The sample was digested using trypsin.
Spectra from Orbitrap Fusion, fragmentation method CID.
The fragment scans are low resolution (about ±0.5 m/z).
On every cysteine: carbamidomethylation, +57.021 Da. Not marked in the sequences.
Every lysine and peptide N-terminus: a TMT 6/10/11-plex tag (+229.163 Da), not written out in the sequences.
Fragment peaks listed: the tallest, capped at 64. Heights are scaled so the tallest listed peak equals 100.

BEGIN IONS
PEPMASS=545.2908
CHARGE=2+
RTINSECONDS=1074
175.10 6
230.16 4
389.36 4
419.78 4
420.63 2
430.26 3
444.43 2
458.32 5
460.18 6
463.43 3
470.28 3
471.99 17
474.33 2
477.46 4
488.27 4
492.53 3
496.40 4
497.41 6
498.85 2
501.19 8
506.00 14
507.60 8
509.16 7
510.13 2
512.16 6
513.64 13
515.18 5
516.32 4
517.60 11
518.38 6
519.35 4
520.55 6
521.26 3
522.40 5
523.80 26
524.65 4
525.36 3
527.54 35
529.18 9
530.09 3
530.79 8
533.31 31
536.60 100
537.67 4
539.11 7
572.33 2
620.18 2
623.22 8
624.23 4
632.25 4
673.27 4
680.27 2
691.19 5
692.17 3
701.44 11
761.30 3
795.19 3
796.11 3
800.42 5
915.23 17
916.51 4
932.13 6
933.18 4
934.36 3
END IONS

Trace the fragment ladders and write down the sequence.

Precursor record: m/z 545.2908 | charge 2+ | neutral mass 1088.567 Da.

y series read C-terminus first; origin at water plus a proton (19.018):
y1 175.10: +156.08 = R
y3 389.36: +214.26 = possibly D + V, or L/I + T
y5 632.25: +242.89 = possibly D + Q, or E + N, or G + W, or R + S
y6 761.30: +129.05 = E
Gap from the last y ion to MH+: 328.27 = V with the terminal +229.16

The b ladder begins at 1.007 (a proton) and is read from the N-terminus:
b2 458.32: +457.31 = possibly D + L/I, or E + V, or M + P, or N + N, after taking off the terminal +229.16
b3 572.33: +114.01 = N
b4 701.44: +129.11 = E
b5 800.42: +98.98 = V
b6 915.23: +114.81 = D
Step from the last b ion to MH+ less water: 156.33 = R

Result: VENEVDR, 1088.566 Da (calculated).

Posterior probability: 99%
Peaks accounted for:
536.60,p-H2O²⁺
915.23,b6
701.44,b4
501.19,y4-NH3
175.10,y1
458.32,b2
800.42,b5
632.25,y5
389.36,y3
430.26,a2
761.30,y6
572.33,b3